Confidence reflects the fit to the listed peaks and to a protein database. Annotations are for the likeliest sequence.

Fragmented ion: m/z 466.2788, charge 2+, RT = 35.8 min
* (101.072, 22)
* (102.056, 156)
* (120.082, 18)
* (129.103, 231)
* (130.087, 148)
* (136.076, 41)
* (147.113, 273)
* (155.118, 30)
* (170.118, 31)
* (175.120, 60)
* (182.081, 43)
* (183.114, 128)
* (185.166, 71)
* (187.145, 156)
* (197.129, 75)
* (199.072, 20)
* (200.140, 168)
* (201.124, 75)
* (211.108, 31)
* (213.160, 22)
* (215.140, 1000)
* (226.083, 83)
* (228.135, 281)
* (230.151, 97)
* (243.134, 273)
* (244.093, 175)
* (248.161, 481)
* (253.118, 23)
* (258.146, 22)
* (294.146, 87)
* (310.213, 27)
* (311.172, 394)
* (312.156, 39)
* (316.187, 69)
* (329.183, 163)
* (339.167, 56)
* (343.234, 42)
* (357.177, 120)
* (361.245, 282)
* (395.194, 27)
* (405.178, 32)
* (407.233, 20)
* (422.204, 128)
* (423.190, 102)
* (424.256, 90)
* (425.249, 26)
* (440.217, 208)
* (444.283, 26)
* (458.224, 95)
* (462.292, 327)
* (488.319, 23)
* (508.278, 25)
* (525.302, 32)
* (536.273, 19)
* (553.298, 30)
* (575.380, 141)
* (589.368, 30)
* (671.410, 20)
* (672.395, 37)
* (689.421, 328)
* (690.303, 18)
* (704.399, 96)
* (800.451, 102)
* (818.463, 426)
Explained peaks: [(147.113, "y1 +K"), (248.161, "y2 +T"), (361.245, "y3 +L"), (462.292, "y4 +T"), (575.380, "y5 +L"), (689.421, "y6 +N"), (818.463, "y7 +E"), (243.134, "b2 +IE"), (357.177, "b3 +N"), (129.103, "y1-H2O"), (130.087, "y1-NH3"), (230.151, "y2-H2O"), (343.234, "y3-H2O"), (444.283, "y4-H2O"), (671.410, "y6-H2O"), (672.395, "y6-NH3"), (800.451, "y7-H2O"), (339.167, "b3-H2O"), (553.298, "b5-H2O"), (215.140, "a2"), (329.183, "a3"), (200.140, "int(NL-CO)"), (226.083, "int(EN-H2O)"), (228.135, "int(NL)"), (244.093, "int(EN)"), (316.187, "int(TLT)"), (458.224, "int(ENLT)"), (102.056, "imm(E)")]
Suggested sequence: IENLTLTK 99%
Molecular formula: C41H74N10O14 | Matched intensity: 71% | From protein: Xaa-Pro aminopeptidase (HMPREF9195_01675, A0AA87NM14)

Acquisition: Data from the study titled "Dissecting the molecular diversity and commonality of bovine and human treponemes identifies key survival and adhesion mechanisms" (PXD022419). Sample details: organism: Treponema sp. T19; material: cell pellet. The protease used was trypsin. Spectra were acquired on Q Exactive.